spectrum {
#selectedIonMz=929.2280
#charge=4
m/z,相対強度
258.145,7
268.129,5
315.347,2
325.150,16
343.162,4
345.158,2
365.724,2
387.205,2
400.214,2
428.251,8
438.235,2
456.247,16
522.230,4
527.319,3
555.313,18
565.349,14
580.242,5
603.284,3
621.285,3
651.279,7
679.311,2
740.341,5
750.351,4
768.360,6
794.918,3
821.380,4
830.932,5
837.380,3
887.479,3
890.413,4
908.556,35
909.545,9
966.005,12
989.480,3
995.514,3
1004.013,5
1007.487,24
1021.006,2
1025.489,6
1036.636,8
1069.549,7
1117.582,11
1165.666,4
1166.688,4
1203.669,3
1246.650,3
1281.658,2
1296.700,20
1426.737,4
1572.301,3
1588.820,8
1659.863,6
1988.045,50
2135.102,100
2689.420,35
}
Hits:
1. VASFDTFASVPTSGLVFGSALAYEMEKPFVYVRK (0.90)
Mods: none; Formula: C174H261N39O49S; Calculated monoisotopic mass: 3712.8851 Da; Error: -0.6 ppm; Backbone bonds with an ion: 14 of 33; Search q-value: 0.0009; Protein: Orotate phosphoribosyltransferase (pyrE, A0A060HR74); Residues: 65-98; Protein's organism: Nitrososphaera viennensis; Residues whose order the peaks leave open: V1-S3, F4-T6, A8-V10, P11-L15, S19-L21, Y23-E24, K27-V30, Y31-K34
Peak labels:
| m/z | ion |
|---|---|
| 258.15 | b3 |
| 343.16 | int. PTSG |
| 387.21 | b4-H2O |
| 456.25 | int. PTSGL |
| 555.31 | int. PTSGLV |
| 565.35 | y4 |
| 603.28 | b6-H2O |
| 621.29 | b6 |
| 750.35 | b7-H2O |
| 768.36 | b7 |
| 794.92 | y12 2+ |
| 821.38 | b8-H2O |
| 966.01 | y16 2+ |
| 1007.49 | b10-H2O |
| 1025.49 | b10 |
| 1036.64 | y8 |
| 1117.58 | y19 2+ |
| 1165.67 | y9 |
| 1296.70 | y10 |
| 1588.82 | y12 |
| 1659.86 | y13 |
| 1988.05 | y17 |
| 2135.10 | y18 |
| 2689.42 | y24 |

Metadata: Organism of origin: Nitrososphaera viennensis EN76. Sample conditions: strain: EN76; material: cells; treatment: copper limitation (TETA chelator); time: 13 days; extract: TRIzol protein extract. The proteins had been digested by trypsin. The data come from Q Exactive Plus. Peaks come from MaxQuant's processed lists, in which most multiply charged fragments are given as 1+.